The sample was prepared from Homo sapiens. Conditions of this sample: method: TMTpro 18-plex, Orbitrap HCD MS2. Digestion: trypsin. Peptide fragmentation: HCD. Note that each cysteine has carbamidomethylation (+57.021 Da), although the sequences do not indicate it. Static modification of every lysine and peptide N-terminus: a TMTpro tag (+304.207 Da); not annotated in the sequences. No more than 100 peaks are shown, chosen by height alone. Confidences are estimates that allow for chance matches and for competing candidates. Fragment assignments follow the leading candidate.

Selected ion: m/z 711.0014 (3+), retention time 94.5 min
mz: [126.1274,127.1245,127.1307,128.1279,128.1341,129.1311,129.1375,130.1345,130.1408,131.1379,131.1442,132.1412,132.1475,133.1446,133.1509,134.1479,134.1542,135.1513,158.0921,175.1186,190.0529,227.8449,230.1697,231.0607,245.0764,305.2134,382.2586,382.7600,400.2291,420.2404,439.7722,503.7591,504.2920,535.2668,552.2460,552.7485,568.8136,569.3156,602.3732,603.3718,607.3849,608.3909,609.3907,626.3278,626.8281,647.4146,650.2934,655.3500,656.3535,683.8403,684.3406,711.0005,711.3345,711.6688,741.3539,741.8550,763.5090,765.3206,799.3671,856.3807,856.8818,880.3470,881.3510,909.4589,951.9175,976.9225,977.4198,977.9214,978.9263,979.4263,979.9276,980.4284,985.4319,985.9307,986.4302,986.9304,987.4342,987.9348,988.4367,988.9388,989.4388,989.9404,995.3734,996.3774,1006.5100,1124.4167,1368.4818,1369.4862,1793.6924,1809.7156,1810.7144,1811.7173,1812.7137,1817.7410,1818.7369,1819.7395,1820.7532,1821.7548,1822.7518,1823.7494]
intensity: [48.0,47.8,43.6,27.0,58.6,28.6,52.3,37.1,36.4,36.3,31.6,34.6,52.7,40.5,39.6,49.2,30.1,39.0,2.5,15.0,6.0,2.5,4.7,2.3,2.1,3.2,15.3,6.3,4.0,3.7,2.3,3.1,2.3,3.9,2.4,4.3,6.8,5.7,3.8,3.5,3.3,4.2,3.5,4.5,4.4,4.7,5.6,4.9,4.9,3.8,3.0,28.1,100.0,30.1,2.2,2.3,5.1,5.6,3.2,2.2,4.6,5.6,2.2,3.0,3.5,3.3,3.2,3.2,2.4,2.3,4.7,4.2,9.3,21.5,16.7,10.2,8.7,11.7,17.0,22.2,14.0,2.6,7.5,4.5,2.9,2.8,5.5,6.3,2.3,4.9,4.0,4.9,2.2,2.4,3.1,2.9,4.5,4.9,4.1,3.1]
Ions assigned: 175.1186 (y1), 763.5090 (y4), 382.2586 (y4²⁺), 439.7722 (y5²⁺), 504.2920 (y6²⁺), 568.8136 (y7²⁺), 626.3278 (y8²⁺), 683.8403 (y9²⁺), 741.3539 (y10²⁺), 856.3807 (y12²⁺), 420.2404 (b1), 535.2668 (b2), 650.2934 (b3), 765.3206 (b4), 880.3470 (b5), 995.3734 (b6), 1124.4167 (b7), 1368.4818 (b9), 158.0921 (y1-NH3), 647.4146 (y3-NH3), 711.0005 (precursor³⁺), 305.2134 (intact tag), 126.1274 (reporter), 127.1245 (reporter), 127.1307 (reporter), 128.1279 (reporter), 128.1341 (reporter), 129.1311 (reporter), 129.1375 (reporter), 130.1345 (reporter), 130.1408 (reporter), 131.1379 (reporter), 131.1442 (reporter), 132.1412 (reporter), 132.1475 (reporter), 133.1446 (reporter), 133.1509 (reporter), 134.1479 (reporter), 134.1542 (reporter), 135.1513 (reporter), 382.7600 (y4²⁺+i), 569.3156 (y7²⁺+i), 626.8281 (y8²⁺+i), 684.3406 (y9²⁺+i), 741.8550 (y10²⁺+i), 881.3510 (b5+i), 996.3774 (b6+i), 1369.4862 (b9+i)
Top candidate: DDDDDDEEDVGKR
P(correct): 99%
Mods: only the fixed ones
Chemical formula: C73[13C]14H137N19[15N]4O38
Monoisotopic mass: 2129.9846 Da
Mass error: -1.0 ppm
Explained intensity: 69%
Bonds covered: 10 of 12
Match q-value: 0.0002
Protein: Protein MAK16 homolog (MAK16, Q9BXY0)
Location: 206-218
Measured neutral mass: 2129.982 Da